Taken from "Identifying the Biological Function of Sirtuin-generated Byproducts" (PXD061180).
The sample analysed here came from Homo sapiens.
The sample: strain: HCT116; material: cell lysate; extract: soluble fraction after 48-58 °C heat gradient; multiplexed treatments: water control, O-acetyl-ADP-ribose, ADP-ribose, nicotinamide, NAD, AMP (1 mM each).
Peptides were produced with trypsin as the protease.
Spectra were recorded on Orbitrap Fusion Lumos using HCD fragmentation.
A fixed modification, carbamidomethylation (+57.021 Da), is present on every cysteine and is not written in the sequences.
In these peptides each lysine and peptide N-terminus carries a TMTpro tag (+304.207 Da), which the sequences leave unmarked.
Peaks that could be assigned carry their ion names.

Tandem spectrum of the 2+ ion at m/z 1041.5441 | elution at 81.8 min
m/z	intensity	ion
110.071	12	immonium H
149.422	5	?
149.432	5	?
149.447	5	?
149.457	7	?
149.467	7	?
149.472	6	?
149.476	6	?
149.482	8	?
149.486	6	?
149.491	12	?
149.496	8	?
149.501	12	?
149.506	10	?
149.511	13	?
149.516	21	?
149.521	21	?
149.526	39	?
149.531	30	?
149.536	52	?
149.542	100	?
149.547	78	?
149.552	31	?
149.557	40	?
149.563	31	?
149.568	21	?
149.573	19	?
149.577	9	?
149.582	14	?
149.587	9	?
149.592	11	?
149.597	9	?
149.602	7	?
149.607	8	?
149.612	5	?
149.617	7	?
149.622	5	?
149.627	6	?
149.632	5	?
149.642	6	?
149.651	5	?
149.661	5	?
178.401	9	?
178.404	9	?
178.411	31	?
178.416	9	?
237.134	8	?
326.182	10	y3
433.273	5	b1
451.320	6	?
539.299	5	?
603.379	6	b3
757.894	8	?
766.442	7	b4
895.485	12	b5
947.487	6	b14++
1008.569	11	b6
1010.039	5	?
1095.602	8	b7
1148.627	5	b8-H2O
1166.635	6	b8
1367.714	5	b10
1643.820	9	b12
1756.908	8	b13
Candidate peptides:
#1 QGLYELSASNFELHVA	90%
Modified residues: only the fixed ones
Formula: C88[13C]7H145N21[15N]2O29
Calculated monoisotopic mass: 2081.0754 Da
Mass error: -0.8 ppm
Share of listed intensity explained: 12%
Cleavages seen: 11 of 15
Protein's organism: Homo sapiens
Cleavage: one end was not made by the enzyme
Order not shown by the fragments: G2-L3, S9-N10, F11-E12, V15-A16